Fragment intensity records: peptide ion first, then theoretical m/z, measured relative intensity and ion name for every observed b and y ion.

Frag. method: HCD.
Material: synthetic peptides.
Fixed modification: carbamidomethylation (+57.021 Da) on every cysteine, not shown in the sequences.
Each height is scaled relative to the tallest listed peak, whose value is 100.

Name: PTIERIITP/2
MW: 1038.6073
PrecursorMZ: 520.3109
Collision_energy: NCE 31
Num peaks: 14
116.07 100 y1
199.11 26 b2
217.12 31 y2
299.17 11 b5++
355.71 17 b6++
412.26 20 b7++
462.78 19 b8++
597.34 9 b5
710.42 14 b6
728.43 15 y6
823.50 32 b7
841.51 26 y7
924.55 32 b8
942.56 39 y8

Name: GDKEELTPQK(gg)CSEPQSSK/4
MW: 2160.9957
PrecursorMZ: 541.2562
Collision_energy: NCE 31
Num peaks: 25
147.11 3 y1
173.06 1 b2
234.14 2 y2
273.65 18 y5++
321.18 9 y3
336.66 2 b6++
387.19 14 b7++
430.19 4 b4
449.24 3 y4
463.89 7 y11+++
497.57 2 y12+++
535.26 2 y13+++
546.29 57 y5
559.24 15 b5
582.77 4 y9++
646.80 4 y10++
672.32 30 b6
675.33 3 y6
695.33 100 y11++
744.34 2 b12++
745.85 6 y12++
762.36 6 y7
773.37 12 b7
922.39 3 y8
1164.53 3 y9

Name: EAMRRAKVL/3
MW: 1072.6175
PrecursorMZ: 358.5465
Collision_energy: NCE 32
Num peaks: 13
132.10 33 y1
201.09 3 b2
231.17 3 y2
322.67 8 b5++
358.19 11 b6++
422.23 100 b7++
437.28 3 y7++
471.77 19 b8++
472.79 10 y8++
488.23 2 b4
644.33 2 b5
715.37 4 b6
843.46 3 b7

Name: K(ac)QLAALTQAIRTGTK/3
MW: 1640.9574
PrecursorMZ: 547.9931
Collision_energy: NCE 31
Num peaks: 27
147.11 6 y1
242.15 1 b4++
248.16 1 y2
299.17 36 b2
305.18 1 y3
373.73 1 y7++
384.73 1 b7++
406.23 5 y4
412.26 10 b3
437.76 4 y8++
483.29 3 b4
488.28 17 y9++
544.82 12 y10++
554.33 6 b5
562.33 9 y5
580.34 22 y11++
615.86 45 y12++
667.41 5 b6
672.40 100 y13++
675.41 13 y6
736.43 21 y14++
746.45 22 y7
874.51 17 y8
975.56 23 y9
1088.64 6 y10
1159.68 5 y11
1230.72 3 y12

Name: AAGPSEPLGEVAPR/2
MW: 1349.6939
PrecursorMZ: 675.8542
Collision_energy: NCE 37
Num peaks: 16
143.08 3 b2
175.12 2 y1
200.10 2 b3
272.17 8 y2
343.21 6 y3
419.74 6 y8++
442.28 10 y4
571.32 3 y5
576.31 2 y11++
628.34 17 y6
741.43 7 y7
838.48 100 y8
967.52 8 y9
1054.55 12 y10
1151.61 3 y11
1208.63 3 y12

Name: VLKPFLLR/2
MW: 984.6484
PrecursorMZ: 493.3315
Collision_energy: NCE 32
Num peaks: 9
175.12 13 y1
213.16 4 b2
323.21 6 y5++
387.26 13 y6++
401.29 1 y3
548.36 5 y4
645.41 100 y5
773.50 21 y6
886.59 4 y7

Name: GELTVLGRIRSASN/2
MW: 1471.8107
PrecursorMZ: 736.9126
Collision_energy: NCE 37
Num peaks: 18
133.06 22 y1
187.07 100 b2
220.09 22 y2
300.16 72 b3
401.20 67 b4
430.74 6 y8++
487.28 11 y9++
500.27 11 b5
534.26 6 y5
536.81 6 y10++
548.34 44 b10++
591.85 17 b11++
627.37 11 b12++
643.88 67 y12++
647.35 11 y6
670.89 44 b13++
860.47 11 y8
973.55 11 y9

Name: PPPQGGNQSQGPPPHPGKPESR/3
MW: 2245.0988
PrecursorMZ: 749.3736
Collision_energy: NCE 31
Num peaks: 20
175.12 9 y1
195.11 18 b2
262.15 36 y2
385.71 18 y7++
420.22 14 b4
488.25 18 y4
551.29 14 y10++
599.82 23 y11++
628.33 36 y12++
735.88 9 y14++
738.85 27 b15++
770.42 100 y7
879.94 14 b18++
913.95 23 y18++
992.98 14 b20++
1004.53 27 y9
1026.50 91 y20++
1048.48 18 b11
1075.03 18 y21++
1101.58 27 y10

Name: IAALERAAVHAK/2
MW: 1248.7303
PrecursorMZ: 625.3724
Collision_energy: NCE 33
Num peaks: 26
147.11 14 y1
185.13 13 b2
218.15 39 y2
256.17 11 b3
355.21 25 y3
369.25 2 b4
398.74 3 b8++
454.28 6 y4
497.79 2 y9++
498.29 2 b5
516.80 66 b10++
525.31 2 y5
533.31 10 y10++
552.32 33 b11++
568.83 16 y11++
596.35 4 y6
654.39 3 b6
752.45 4 y7
796.47 17 b8
881.50 7 y8
895.54 100 b9
994.58 4 y9
1032.59 41 b10
1065.62 12 y10
1103.63 7 b11
1136.65 8 y11